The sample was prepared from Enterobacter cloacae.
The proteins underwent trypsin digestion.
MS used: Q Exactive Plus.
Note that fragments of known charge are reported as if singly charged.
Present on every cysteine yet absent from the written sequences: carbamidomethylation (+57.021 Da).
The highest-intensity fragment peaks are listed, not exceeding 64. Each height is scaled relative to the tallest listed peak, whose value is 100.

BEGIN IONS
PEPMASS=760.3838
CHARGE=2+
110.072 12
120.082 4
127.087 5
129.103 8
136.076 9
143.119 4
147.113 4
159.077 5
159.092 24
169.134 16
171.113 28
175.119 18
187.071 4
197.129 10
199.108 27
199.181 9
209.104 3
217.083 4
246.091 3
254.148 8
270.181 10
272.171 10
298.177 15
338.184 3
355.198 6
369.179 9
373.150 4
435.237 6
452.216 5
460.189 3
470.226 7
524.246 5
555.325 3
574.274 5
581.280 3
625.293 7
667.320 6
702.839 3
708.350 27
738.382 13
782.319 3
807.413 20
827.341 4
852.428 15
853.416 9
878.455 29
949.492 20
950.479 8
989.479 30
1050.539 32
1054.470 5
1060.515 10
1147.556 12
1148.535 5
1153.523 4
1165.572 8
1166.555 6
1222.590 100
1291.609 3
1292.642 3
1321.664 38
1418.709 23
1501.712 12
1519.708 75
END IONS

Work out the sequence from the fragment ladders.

The precursor's neutral mass is 1518.753 Da, given m/z 760.3838 and charge 2+.

From a start of water plus a proton (19.018), the y ions read from the C-terminal end:
y1 175.119: +156.101 = R
y2 272.171: +97.052 = P
y3 435.237: +163.066 = Y
y5 708.350: +273.113 = maybe C(+57.02) + L/I, or S + W; order not shown
y6 807.413: +99.063 = V
y7 878.455: +71.042 = A
y8 949.492: +71.037 = A
y9 1050.539: +101.047 = T
y10 1165.572: +115.033 = a mass that would fit D
y11 1222.590: +57.018 = G
y12 1321.664: +99.074 = V
y13 1418.709: +97.045 = P
Last y ion to whole peptide (MH+): 101.05 = T

b ladder as read from the N-terminus, with a proton (1.007) as the base:
b2 199.108: +198.101 = maybe P + T; order not shown
b3 298.177: +99.069 = V
b4 355.198: +57.021 = G
b5 470.226: +115.028 = a mass that would fit D

Together the steps give TPVG{115.028}TAAV{273.113}YPR, with each open stretch written as its mass.

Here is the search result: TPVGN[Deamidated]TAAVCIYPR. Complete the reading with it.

The gap of 115.028 is N[Deamidated], calculated 115.027.
The gap of 273.113 is C[Carbamidomethyl]I, calculated 273.115.
Calculated mass 1518.750 Da; observed 1518.753 Da.

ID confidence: near certain
Marked peaks: 1222.590 (y11) | 1321.664 (y12) | 1050.539 (y9) | 878.455 (y7) | 171.113 (a2) | 199.108 (b2) | 708.350 (y5) | 1418.709 (y13) | 949.492 (y8) | 807.413 (y6) | 175.119 (y1) | 169.134 (int. PV-CO) | 298.177 (b3) | 1147.556 (y10-H2O) | 197.129 (int. PV) | 270.181 (a3) | 272.171 (y2) | 369.179 (int. PVGN[Deamidated]) | 136.076 (Y immonium) | 1165.572 (y10) | 254.148 (int. PVG) | 470.226 (b5) | 355.198 (b4) | 435.237 (y3) | 1148.535 (y10-NH3) | 452.216 (b5-H2O) | 217.083 (int. N[Deamidated]T)